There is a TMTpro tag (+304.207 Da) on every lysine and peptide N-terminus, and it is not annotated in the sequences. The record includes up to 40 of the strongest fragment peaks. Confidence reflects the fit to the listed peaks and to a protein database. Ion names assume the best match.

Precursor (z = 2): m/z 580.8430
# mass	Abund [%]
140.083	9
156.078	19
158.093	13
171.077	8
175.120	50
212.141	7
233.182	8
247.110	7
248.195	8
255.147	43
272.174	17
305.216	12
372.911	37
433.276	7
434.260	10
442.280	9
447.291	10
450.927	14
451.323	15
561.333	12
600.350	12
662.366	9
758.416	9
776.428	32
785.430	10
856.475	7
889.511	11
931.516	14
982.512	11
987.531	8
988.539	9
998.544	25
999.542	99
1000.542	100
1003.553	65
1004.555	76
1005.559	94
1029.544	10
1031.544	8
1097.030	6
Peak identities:
- 175.120: y1
- 272.174: y2
- 442.280: y4
- 600.350: y6
- 785.430: y8
- 447.291: b2
- 561.333: b3
- 776.428: b6
- 889.511: b7
- 158.093: y1-17
- 255.147: y2-17
- 758.416: b6-18
- 305.216: intact tag
Match: AANASGLPR
Estimated probability: 0.99
Formula: C43[13C]7H86N14[15N]2O15 | Theoretical neutral mass: 1159.6634 Da | Error: +6.9 ppm | From protein: SH3 domain-binding protein 4 (Sh3bp4, Q921I6) | Protein positions: 8-16 | Residues whose order the peaks leave open: A4-S5

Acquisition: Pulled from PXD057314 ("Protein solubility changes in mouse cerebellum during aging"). Biological source: Mus musculus. Recorded for this sample: run type: fraction series; material: cerebellum; fraction: 54. Digestion was done with trypsin. Peptides were fragmented with HCD and the spectra were recorded on Orbitrap Exploris 480.